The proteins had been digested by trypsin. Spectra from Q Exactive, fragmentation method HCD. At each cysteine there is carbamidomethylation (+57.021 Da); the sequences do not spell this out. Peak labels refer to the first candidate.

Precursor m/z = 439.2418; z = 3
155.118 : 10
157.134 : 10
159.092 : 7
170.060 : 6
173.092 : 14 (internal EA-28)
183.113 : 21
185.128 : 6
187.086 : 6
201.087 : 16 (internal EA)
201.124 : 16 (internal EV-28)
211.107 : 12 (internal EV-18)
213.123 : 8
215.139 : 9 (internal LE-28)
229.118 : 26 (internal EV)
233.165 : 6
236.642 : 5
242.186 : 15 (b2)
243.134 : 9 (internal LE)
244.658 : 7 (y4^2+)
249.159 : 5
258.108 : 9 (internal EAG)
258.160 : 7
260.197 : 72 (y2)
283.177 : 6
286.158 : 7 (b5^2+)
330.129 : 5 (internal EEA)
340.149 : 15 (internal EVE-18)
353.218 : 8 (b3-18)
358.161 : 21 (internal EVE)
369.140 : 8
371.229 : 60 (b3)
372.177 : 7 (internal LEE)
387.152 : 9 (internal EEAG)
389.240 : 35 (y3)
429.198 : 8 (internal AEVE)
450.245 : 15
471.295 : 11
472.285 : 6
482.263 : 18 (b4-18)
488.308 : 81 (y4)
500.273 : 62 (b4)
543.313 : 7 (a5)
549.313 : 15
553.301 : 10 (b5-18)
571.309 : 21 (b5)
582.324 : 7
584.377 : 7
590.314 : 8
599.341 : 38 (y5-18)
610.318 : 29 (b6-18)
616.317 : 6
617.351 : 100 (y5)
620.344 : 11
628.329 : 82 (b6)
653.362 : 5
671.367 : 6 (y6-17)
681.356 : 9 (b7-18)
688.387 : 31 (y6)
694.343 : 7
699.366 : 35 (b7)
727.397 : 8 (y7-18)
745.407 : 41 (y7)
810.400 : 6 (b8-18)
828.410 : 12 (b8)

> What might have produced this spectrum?
KLEEAGAEVELK - high

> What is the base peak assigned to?
Ion: y5. m/z: 617.351. Corresponds to the last 5 residues (EVELK), charge 1+.